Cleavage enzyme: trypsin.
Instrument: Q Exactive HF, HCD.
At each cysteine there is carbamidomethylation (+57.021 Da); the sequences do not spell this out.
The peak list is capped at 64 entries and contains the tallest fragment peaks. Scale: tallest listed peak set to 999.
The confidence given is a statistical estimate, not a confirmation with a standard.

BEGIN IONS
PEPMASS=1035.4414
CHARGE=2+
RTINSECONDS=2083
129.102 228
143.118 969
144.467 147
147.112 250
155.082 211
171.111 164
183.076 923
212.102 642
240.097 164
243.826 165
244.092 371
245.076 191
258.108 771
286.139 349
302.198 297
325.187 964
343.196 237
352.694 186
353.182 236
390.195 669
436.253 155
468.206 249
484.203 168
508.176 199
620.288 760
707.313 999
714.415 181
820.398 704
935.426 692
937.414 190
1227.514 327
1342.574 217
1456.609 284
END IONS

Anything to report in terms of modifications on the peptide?
No, none to report.

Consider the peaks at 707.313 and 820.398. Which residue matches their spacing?
gap=113.085; residue=leucine or isoleucine (L/I); residue mass=113.084

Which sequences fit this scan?
EAGIDQDNYEDLSTENEK [99%]

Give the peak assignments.
y1-18 129.102; int(GI-28) 143.118; y1 147.112; int(GI) 171.111; b2-18 183.076; b3-18 240.097; int(DQ) 244.092; int(ED) 245.076; b3 258.108; int(GID) 286.139; b4-18 353.182; y3 390.195; b5-18 468.206; y5 620.288; y6 707.313; y7 820.398; y8 935.426; y10 1227.514; y12 1456.609

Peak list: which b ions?
b3.

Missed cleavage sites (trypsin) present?
It has none.

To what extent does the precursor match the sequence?
The m/z should be 1035.4427 in theory, so the error is -1.3 ppm.